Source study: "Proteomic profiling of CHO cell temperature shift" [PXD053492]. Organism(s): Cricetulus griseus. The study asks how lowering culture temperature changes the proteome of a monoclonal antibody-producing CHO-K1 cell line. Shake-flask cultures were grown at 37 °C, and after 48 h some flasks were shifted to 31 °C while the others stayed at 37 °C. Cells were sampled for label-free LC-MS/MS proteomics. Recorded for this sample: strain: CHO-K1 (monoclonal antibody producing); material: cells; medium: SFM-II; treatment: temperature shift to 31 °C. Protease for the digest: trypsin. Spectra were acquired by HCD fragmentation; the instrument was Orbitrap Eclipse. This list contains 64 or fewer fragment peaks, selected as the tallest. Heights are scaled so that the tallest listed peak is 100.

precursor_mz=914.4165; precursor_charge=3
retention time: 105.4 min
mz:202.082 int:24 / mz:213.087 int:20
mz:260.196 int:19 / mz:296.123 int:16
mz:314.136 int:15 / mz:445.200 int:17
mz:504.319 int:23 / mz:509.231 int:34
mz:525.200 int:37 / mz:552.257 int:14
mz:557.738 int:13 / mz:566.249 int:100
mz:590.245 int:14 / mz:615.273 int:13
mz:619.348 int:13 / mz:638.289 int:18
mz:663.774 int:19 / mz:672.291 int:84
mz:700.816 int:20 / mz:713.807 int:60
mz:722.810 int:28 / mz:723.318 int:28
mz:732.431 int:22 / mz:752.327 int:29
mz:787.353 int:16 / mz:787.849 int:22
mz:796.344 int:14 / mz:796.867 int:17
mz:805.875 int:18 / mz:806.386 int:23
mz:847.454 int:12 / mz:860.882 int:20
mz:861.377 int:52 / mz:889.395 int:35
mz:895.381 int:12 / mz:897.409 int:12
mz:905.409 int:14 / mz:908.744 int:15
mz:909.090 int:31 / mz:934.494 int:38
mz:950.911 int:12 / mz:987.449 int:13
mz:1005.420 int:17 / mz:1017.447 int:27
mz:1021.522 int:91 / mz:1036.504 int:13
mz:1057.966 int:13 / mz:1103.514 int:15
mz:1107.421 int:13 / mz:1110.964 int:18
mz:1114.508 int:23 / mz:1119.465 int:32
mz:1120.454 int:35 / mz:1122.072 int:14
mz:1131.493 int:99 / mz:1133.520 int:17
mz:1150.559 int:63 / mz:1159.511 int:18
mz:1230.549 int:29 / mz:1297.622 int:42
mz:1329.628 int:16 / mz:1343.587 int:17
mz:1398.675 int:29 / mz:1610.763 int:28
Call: [Gln->pyro-Glu]-QFEHLNHQNPDTFESSDLDMLIK
Probability correct: 0.99
Competing matches: none
Mods: cyclisation to pyroglutamate on the N-terminus | Formula: C120H177N31O41S | Error: -5.9 ppm | Bonds covered: 16 of 22 | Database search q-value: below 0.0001 | Order not shown by the fragments: Q1-H4, P10-D11, M20-L21, I22-K23
Labelled peaks:
260.196,y2
504.319,y4
619.348,y5
732.431,y6
847.454,y7
934.494,y8
1021.522,y9
1150.559,y10
1297.622,y11
1398.675,y12
1610.763,y14
805.875,y14++
525.200,b4
638.289,b5
752.327,b6
889.395,b7
445.200,b7++
1017.447,b8
509.231,b8++
1131.493,b9
566.249,b9++
1343.587,b11
672.291,b11++
722.810,b12++
796.344,b13++
860.882,b14++
1005.420,b17++
1119.465,b19++
1133.520,y10-NH3
796.867,y14-H2O++
557.738,b9-NH3++
663.774,b11-NH3++
713.807,b12-H2O++
787.353,b13-H2O++
895.381,b15-H2O++
1110.964,b19-NH3++
908.744,precursor-NH3+++
213.087,int. PD
296.123,int. PDT-H2O
314.136,int. PDT
590.245,int. PDTFE
723.318,b12++ M+1
787.849,b13-H2O++ M+1